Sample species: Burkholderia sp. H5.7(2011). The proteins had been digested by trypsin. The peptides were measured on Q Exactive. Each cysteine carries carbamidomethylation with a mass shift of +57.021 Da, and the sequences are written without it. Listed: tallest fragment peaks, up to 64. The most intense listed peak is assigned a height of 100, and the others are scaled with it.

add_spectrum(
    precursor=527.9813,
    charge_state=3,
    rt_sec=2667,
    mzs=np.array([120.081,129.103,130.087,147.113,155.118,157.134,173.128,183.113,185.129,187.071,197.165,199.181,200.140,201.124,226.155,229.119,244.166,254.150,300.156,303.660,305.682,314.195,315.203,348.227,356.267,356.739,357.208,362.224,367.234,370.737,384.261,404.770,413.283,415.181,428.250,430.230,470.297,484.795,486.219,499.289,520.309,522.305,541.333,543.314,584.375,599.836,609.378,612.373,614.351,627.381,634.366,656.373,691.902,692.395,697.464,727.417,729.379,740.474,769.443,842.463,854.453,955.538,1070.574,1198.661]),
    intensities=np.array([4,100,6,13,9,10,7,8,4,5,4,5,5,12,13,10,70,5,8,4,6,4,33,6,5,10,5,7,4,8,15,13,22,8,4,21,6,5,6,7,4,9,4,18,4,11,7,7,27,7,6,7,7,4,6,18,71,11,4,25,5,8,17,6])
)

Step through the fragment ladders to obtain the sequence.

Since the precursor at m/z 527.9813 has charge 3+, its neutral mass is 1580.922 Da.

Here is the y series, read from the C-terminus and starting from water plus a proton (19.018):
y1 147.113: +128.095 = K
y2 244.166: +97.053 = P
y3 315.203: +71.037 = A
y4 430.230: +115.027 = D
y5 543.314: +113.084 = L/I
y6 614.351: +71.037 = A
y7 729.379: +115.028 = D
y8 842.463: +113.084 = L/I
y9 955.538: +113.075 = L/I
y10 1070.574: +115.036 = D
y11 1198.661: +128.087 = K
Subtract the last y ion from the whole peptide (MH+): 383.27 = an unread stretch

b ladder as read from the N-terminus, with a proton (1.007) as the base:
b2 200.140: +199.133 = a gap that could be A + K
b4 384.261: +184.121 = a gap that could be A + L/I
b6 627.381: +243.120 = a gap that could be D + K, or G + W, or R + S
b7 740.474: +113.093 = L/I

Partial sequence: <gap 199.133><gap 184.121>KDLLDALDAPK. Any L could be I.

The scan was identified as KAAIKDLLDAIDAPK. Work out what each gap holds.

- KA: calculated 199.132, observed 199.133
- AI: calculated 184.121, observed 184.121
The peptide's calculated mass is 1580.914 Da.

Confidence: 99%
Ions assigned: y1-H2O = 129.103 | y7 = 729.379 | y2 = 244.166 | y3 = 315.203 | y6 = 614.351 | y8 = 842.463 | y4 = 430.230 | y14^2 = 727.417 | y5 = 543.314 | y10 = 1070.574 | b4 = 384.261 | y2-H2O = 226.155 | y1 = 147.113 | DL-CO internal = 201.124 | y11^2 = 599.836 | b7 = 740.474 | AI-CO internal = 157.134 | DL internal = 229.119 | precursor-NH3^3 = 522.305 | LDA internal = 300.156 | y9 = 955.538 | b7^2 = 370.737 | DAID internal = 415.181 | b2-NH3 = 183.113 | b6 = 627.381 | b7-NH3^2 = 362.224 | y13^2 = 691.902 | b6-H2O = 609.378 | y12^2 = 656.373 | b6-NH3^2 = 305.682 | b12^2 = 634.366 | IKDL internal = 470.297 | y1-NH3 = 130.087 | y11 = 1198.661 | b2 = 200.140 | b9^2 = 484.795 | a4 = 356.267 | DA internal = 187.071 | b3-NH3 = 254.150 | AIKD internal = 428.250 | b6^2 = 314.195 | b10^2 = 520.309 | AI internal = 185.129 | b4-NH3 = 367.234